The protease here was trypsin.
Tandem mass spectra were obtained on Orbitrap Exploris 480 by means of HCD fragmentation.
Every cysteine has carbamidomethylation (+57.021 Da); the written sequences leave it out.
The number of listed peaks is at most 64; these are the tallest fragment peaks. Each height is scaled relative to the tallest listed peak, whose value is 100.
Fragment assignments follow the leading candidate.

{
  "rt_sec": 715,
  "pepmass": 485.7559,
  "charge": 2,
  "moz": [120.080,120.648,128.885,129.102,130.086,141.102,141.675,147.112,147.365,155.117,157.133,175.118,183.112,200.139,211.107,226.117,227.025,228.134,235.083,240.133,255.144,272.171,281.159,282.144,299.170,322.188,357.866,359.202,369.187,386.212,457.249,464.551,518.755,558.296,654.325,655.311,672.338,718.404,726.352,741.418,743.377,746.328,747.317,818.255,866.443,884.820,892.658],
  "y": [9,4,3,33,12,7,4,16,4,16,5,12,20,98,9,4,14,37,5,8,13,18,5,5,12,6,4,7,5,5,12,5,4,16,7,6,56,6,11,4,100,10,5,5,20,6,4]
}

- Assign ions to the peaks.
  175.12 = y1, 200.14 = a2, 211.11 = b2-17, 228.13 = b2, 255.14 = y2-17, 272.17 = y2, 281.16 = b3-18, 282.14 = b3-17, 299.17 = b3, 369.19 = y3-17, 386.21 = y3, 457.25 = y4, 558.30 = y5, 654.33 = y6-18, 655.31 = y6-17, 672.34 = y6, 726.35 = y7-17, 743.38 = y7

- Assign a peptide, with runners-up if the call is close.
  NLANTANPR (prob. 99%)

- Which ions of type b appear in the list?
  b2 and b3.

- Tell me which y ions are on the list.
  y1, y2, y3, y4, y5, y6 and y7.

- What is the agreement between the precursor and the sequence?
  The theoretical m/z is 485.7569, which gives an error of -2.0 ppm.

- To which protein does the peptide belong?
  CTTNBP2 N-terminal-like protein (CTTNBP2NL, Q9P2B4), residues 535 to 543.